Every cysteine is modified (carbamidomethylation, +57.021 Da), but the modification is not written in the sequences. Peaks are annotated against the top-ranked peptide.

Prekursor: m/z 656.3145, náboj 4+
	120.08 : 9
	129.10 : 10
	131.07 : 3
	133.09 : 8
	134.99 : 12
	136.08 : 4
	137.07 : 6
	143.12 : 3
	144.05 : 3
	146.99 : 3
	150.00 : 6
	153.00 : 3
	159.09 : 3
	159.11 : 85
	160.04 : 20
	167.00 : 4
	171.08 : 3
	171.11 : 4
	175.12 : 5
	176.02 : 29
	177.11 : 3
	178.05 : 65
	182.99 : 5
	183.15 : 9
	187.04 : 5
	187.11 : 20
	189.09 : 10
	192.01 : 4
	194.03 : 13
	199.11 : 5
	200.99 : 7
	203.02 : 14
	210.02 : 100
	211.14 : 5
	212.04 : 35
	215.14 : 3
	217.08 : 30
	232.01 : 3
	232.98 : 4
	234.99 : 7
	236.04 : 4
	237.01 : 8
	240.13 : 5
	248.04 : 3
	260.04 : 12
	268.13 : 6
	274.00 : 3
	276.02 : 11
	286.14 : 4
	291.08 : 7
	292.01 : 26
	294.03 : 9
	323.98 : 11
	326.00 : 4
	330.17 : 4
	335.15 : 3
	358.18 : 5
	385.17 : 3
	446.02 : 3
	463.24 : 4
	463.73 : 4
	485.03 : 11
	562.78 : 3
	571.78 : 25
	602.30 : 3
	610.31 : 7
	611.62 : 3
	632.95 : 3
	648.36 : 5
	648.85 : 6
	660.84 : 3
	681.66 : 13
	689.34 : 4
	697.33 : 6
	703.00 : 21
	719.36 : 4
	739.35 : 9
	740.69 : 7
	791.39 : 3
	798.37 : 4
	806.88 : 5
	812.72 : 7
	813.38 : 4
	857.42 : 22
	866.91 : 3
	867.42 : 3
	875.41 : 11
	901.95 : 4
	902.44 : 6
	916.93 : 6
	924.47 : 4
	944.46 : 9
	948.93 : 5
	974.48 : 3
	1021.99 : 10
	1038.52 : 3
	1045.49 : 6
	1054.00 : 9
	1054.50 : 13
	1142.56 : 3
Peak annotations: {"imm F": 120.08, "imm W": 159.09, "a2": 159.11, "y1": 175.12, "b2": 187.11, "int. SEL": 330.17, "y2": 335.15, "int. PIM[+15.9949]": 358.18, "b4-H2O": 385.17, "y3": 463.24, "y4": 610.31, "y14³⁺": 632.95, "y16³⁺": 703.00, "y5": 739.35, "y17³⁺": 740.69, "y12-NH3²⁺": 798.37, "y12²⁺": 806.88, "y19³⁺": 812.72, "y13²⁺": 875.41, "y14-CH4SO²⁺": 916.93, "y7": 924.47, "y14²⁺": 948.93, "y16-CH4SO²⁺": 1021.99, "y8": 1038.52, "y16-NH3²⁺": 1045.49, "y16²⁺": 1054.00, "y16²⁺ isotope": 1054.50}
Putative peptide: SVSELPIM[+15.9949]HQDW[+31.9898]LNGKEFKCR (85%); else anything else (15%)
PTMs: oxidation on M8 and dioxidation on W12
Theoretical neutral mass: 2621.2366 Da
Share of listed intensity explained: 27%
Bond coverage: 13 of 20
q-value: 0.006
Neutral mass: 2621.229 Da
Order taken from the database: S1-V2, S3-E4, P6-I7, Q10-L13, G15-K16

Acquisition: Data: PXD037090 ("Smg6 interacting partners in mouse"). Organism: Mus musculus. Experimental condition: material: testis lysate; treatment: immunoprecipitation with anti-SMG6. Peptides were generated by digestion with trypsin. Peptides were fragmented with HCD and the spectra were recorded on LTQ Orbitrap Elite.